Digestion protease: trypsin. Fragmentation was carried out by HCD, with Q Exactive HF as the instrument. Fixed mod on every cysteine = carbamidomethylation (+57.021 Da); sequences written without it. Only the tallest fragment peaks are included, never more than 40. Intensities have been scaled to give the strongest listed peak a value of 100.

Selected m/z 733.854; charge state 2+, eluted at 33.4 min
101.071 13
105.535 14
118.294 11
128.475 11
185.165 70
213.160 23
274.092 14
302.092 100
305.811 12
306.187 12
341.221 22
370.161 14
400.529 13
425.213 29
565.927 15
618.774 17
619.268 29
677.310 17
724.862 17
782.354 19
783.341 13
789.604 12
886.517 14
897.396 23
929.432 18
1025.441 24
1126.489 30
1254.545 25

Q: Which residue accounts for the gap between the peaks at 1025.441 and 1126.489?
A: The match is threonine (T): gap 101.048, residue mass 101.048.

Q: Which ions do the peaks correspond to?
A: {"imm(Q)": 101.071, "a2": 185.165, "b2": 213.160, "b3": 341.221, "y3": 425.213, "y10-H2O++": 618.774, "y10-NH3++": 619.268, "y11++": 677.310, "y6": 782.354, "y8": 1025.441, "y9": 1126.489, "y10": 1254.545}

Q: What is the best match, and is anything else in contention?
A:
  LVQTQDGHYYSR - very high

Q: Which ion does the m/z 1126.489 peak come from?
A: That's y9 at m/z 1126.489, in other words the last 9 residues (TQDGHYYSR), charge 1+.

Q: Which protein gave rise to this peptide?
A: Gram-positive cocci surface proteins LPxTG domain-containing protein (BSQ49_12635, A0A3S6QXX4, Liquorilactobacillus hordei), residues 416 to 427.

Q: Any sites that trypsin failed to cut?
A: Count: 0.